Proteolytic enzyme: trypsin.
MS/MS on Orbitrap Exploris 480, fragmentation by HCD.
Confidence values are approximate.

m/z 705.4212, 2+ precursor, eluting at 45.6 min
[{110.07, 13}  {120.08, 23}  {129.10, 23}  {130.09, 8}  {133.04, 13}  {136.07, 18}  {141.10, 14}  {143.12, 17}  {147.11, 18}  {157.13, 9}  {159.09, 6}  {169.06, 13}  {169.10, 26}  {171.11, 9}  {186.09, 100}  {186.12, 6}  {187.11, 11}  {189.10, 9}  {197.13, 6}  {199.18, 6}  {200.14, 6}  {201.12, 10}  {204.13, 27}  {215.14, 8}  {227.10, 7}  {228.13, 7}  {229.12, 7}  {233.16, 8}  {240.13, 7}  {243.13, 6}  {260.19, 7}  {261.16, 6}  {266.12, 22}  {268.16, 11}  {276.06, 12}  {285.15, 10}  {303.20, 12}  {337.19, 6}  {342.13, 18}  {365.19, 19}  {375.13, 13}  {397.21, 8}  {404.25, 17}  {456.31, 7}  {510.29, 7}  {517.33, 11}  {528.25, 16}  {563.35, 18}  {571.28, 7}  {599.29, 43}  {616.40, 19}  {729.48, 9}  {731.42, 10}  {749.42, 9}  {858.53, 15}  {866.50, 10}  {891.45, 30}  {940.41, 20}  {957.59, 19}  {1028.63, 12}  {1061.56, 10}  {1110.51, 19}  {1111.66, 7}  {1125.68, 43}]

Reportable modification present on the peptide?
Nope.

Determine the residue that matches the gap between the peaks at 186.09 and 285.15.
Gap: 99.06 | Match: valine (V) | Residue mass: 99.07

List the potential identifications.
ANVPAVELGSIVIK
Match confidence: 0.99
Close rivals: none

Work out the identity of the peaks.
{"y1-H2O+": 129.10, "y1-NH3+": 130.09, "y1+": 147.11, "b2-NH3+": 169.06, "b2+": 186.09, "y2+": 260.19, "internal-VPA": 268.16, "b3+": 285.15, "internal-PAVE": 397.21, "internal-PAVEL": 510.29, "y11++": 563.35, "y6+": 616.40, "y7+": 729.48, "y8+": 858.53, "y9+": 957.59, "y10+": 1028.63, "y11+": 1125.68}

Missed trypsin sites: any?
None.

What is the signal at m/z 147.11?
That peak, m/z 147.11, is y1+: the last residue (K), charge 1+.